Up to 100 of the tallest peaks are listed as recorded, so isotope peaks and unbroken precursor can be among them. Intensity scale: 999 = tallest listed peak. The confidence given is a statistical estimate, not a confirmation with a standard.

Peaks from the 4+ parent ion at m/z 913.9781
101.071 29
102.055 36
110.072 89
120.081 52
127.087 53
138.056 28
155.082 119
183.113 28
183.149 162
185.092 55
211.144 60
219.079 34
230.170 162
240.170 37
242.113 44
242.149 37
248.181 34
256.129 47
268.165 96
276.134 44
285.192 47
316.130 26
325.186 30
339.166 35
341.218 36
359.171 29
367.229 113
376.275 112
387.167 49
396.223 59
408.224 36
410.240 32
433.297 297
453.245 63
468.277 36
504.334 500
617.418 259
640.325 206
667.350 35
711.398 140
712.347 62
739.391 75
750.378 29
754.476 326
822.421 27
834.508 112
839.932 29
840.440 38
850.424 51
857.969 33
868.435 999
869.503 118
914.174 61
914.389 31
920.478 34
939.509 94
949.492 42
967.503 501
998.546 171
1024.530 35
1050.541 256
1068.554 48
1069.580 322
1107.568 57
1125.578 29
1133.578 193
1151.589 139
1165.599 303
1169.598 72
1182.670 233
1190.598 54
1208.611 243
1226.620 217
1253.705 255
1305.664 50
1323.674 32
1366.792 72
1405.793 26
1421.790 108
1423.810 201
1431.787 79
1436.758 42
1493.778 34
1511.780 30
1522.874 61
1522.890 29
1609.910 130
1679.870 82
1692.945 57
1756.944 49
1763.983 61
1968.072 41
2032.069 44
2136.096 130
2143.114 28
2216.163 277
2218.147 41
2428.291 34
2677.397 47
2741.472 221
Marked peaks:
* 101.07 = imm Q
* 102.06 = imm E
* 110.07 = imm H
* 120.08 = imm F
* 127.09 = internal GP-28
* 155.08 = internal GP
* 183.15 = internal PL-28
* 211.14 = internal PL
* 219.08 = internal SM
* 230.17 = tag ion
* 242.15 = internal GLA
* 256.13 = internal TGP
* 268.17 = internal GPL
* 325.19 = internal GPLG
* 341.22 = internal VGLA
* 367.23 = b1
* 376.28 = y1
* 396.22 = internal PLGQ
* 433.30 = y2
* 453.25 = internal PLGQG
* 468.28 = b2
* 504.33 = y3
* 617.42 = y4
* 640.33 = b4
* 711.40 = a5
* 739.39 = b5
* 754.48 = y5
* 822.42 = y31^4
* 839.93 = b15^2
* 840.44 = a6
* 850.42 = b6-18
* 868.44 = b6
* 869.50 = y6
* 939.51 = a7
* 949.49 = b7-18
* 967.50 = b7
* 998.55 = y7
* 1068.55 = b8
* 1069.58 = y8
* 1151.59 = b9-18
* 1169.60 = b9
* 1182.67 = y9
* 1208.61 = b10-18
* 1226.62 = b10
* 1253.71 = y10
* 1305.66 = b11-18
* 1323.67 = b11
* 1366.79 = y11
* 1405.79 = y12-18
* 1423.81 = y12
* 1436.76 = b12
* 1493.78 = b13
* 1522.87 = y13
* 1609.91 = y14
* 2032.07 = y18
* 2143.11 = y19-17
Possible sequences:
  [TMT6plex]-HTDGVEVTTGPLGQGFSMSVGLALAEDHLAGK[TMT6plex] | 60%
  [TMT6plex]-HTDGVEVTTGPLGQGFAM[Oxidation]SVGLALAEDHLAGK[TMT6plex] | 30%
The evidence is split between these peptides.

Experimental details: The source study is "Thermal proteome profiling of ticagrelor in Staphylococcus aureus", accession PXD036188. Origin (species): Staphylococcus aureus. Conditions of this sample: tmt mix: ticagrelor doses and temperatures (2D thermal proteome profiling). The protease here was trypsin. For these measurements the instrument was Q Exactive.